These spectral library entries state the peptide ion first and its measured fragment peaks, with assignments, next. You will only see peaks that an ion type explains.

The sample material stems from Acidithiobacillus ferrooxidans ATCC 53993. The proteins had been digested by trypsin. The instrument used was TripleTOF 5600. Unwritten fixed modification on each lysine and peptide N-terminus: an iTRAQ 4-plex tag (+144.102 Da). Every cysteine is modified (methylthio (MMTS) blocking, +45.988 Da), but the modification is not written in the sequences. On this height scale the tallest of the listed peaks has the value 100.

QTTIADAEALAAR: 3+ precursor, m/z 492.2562
m/z: 102.055 y: 33 ann: imm. E
m/z: 145.111 y: 85 ann: cleaved tag
m/z: 158.092 y: 24 ann: y1-NH3+
m/z: 175.119 y: 45 ann: y1+
m/z: 273.169 y: 42 ann: b1+
m/z: 300.163 y: 31 ann: y3-NH3+
m/z: 317.188 y: 79 ann: y3+
m/z: 374.223 y: 38 ann: b2+
m/z: 430.271 y: 76 ann: y4+
m/z: 457.255 y: 95 ann: b3-H2O+
m/z: 475.263 y: 97 ann: b3+
m/z: 560.352 y: 31 ann: a4+
m/z: 570.335 y: 58 ann: b4-H2O+
m/z: 588.344 y: 60 ann: b4+
m/z: 612.340 y: 26 ann: y6-H2O+
m/z: 659.386 y: 49 ann: b5+
m/z: 701.401 y: 35 ann: y7+
m/z: 757.395 y: 21 ann: b6-NH3+
m/z: 774.408 y: 100 ann: b6+
m/z: 816.419 y: 30 ann: y8+
m/z: 827.440 y: 23 ann: b7-H2O+
m/z: 845.462 y: 40 ann: b7+
Confidence: 90%

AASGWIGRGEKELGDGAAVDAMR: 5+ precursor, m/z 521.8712
m/z: 104.054 y: 10 ann: imm. M
m/z: 158.093 y: 9 ann: y1-NH3+
m/z: 175.119 y: 21 ann: y1+
m/z: 188.151 y: 11 ann: a1+
m/z: 216.148 y: 22 ann: b1+
m/z: 289.132 y: 19 ann: y2-NH3+
m/z: 306.160 y: 13 ann: y2+
m/z: 374.209 y: 11 ann: b3+
m/z: 377.196 y: 52 ann: y3+
m/z: 431.237 y: 22 ann: b4+
m/z: 475.197 y: 9 ann: y4-NH3+
m/z: 492.221 y: 100 ann: y4+
m/z: 591.287 y: 26 ann: y5+
m/z: 617.318 y: 18 ann: b5+
m/z: 662.324 y: 10 ann: y6+
m/z: 730.388 y: 12 ann: b6+
m/z: 1815.943 y: 35 ann: b15+
m/z: 1872.951 y: 26 ann: b16+
m/z: 1944.013 y: 12 ann: b17+
Confidence: 99%

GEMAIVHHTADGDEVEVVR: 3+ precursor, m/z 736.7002
m/z: 110.074 y: 78 ann: imm. H
m/z: 175.120 y: 7 ann: y1+
m/z: 303.178 y: 8 ann: a2+
m/z: 331.172 y: 16 ann: b2+
m/z: 358.160 y: 7 ann: int(EVE)
m/z: 462.217 y: 53 ann: b3+
m/z: 533.255 y: 100 ann: b4+
m/z: 601.364 y: 10 ann: y5+
m/z: 618.340 y: 13 ann: a5+
m/z: 646.341 y: 71 ann: b5+
m/z: 654.814 y: 14 ann: y12-H2O++
m/z: 730.414 y: 21 ann: y6+
m/z: 732.341 y: 8 ann: y13++
m/z: 745.407 y: 58 ann: b6+
m/z: 828.397 y: 8 ann: y7-NH3+
m/z: 845.426 y: 11 ann: y7+
m/z: 854.473 y: 7 ann: a7+
m/z: 882.467 y: 19 ann: b7+
m/z: 902.468 y: 49 ann: y8+
m/z: 918.426 y: 7 ann: b16++
m/z: 1017.487 y: 29 ann: y9+
m/z: 1070.530 y: 7 ann: y10-H2O+
m/z: 1088.522 y: 50 ann: y10+
m/z: 1120.550 y: 8 ann: b9+
m/z: 1171.568 y: 15 ann: y11-H2O+
m/z: 1189.576 y: 72 ann: y11+
m/z: 1308.635 y: 18 ann: y12-H2O+
m/z: 1326.628 y: 16 ann: y12+
Confidence: 99%

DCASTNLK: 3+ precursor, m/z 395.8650
m/z: 145.108 y: 21 ann: cleaved tag
m/z: 260.135 y: 72 ann: b1+
m/z: 291.214 y: 100 ann: y1+
m/z: 381.142 y: 25 ann: a2+
m/z: 404.299 y: 31 ann: y2+
m/z: 409.132 y: 60 ann: b2+
m/z: 452.177 y: 19 ann: a3+
m/z: 480.168 y: 46 ann: b3+
m/z: 501.321 y: 20 ann: y3-NH3+
m/z: 518.343 y: 9 ann: y3+
m/z: 549.190 y: 27 ann: b4-H2O+
m/z: 567.202 y: 16 ann: b4+
Confidence: 99%